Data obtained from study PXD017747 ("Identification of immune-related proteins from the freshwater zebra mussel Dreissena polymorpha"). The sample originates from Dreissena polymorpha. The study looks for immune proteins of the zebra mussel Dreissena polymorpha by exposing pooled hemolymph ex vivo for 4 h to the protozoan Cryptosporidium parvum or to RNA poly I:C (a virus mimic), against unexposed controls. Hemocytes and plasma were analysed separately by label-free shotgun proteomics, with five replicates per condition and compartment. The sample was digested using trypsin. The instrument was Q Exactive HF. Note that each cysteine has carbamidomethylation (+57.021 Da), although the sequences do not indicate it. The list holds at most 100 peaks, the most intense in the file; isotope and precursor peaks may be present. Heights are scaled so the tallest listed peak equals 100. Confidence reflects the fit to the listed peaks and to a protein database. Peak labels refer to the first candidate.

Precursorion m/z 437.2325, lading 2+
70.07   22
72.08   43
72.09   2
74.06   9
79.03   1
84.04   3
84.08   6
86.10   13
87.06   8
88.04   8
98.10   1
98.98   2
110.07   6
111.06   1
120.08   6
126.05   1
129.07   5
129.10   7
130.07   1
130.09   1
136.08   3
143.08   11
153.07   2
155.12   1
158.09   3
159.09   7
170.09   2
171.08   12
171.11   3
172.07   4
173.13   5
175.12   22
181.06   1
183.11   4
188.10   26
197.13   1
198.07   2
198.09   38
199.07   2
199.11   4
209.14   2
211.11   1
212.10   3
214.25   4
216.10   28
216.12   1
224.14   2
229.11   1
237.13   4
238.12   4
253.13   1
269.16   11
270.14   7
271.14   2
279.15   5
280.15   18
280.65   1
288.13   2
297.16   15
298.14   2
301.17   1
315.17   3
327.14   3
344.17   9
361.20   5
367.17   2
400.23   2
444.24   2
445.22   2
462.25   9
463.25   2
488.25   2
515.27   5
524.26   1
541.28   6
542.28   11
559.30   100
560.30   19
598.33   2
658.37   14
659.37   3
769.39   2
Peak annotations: 175.12 is y1 | 361.20 is y2 | 462.25 is y3 | 559.30 is y4 | 280.15 is y4(2+) | 658.37 is y5 | 216.10 is b2 | 315.17 is b3 | 158.09 is y1-NH3 | 344.17 is y2-NH3 | 444.24 is y3-H2O | 445.22 is y3-NH3 | 541.28 is y4-H2O | 542.28 is y4-NH3 | 198.09 is b2-H2O | 199.07 is b2-NH3 | 297.16 is b3-H2O | 298.14 is b3-NH3 | 87.06 is a1 | 188.10 is a2 | 171.11 is int(PT-CO) | 197.13 is int(VP) | 199.11 is int(PT) | 288.13 is int(TW) | 70.07 is imm P | 72.08 is imm V | 74.06 is imm T | 159.09 is imm W | 280.65 is y4(2+) isotope | 463.25 is y3 isotope | 560.30 is y4 isotope
Proposed peptides:
1) NTVPTWR - 0.99
Molecular formula: C39H60N12O11
Precursor mass error: -0.0 ppm
Matched intensity: 71%
Bonds covered: 5 of 6
Protein match: VWFD domain-containing protein (DPMN_105036, A0A9D4H8U5)
Residues: 862-868
Order not shown by the fragments: N1-T2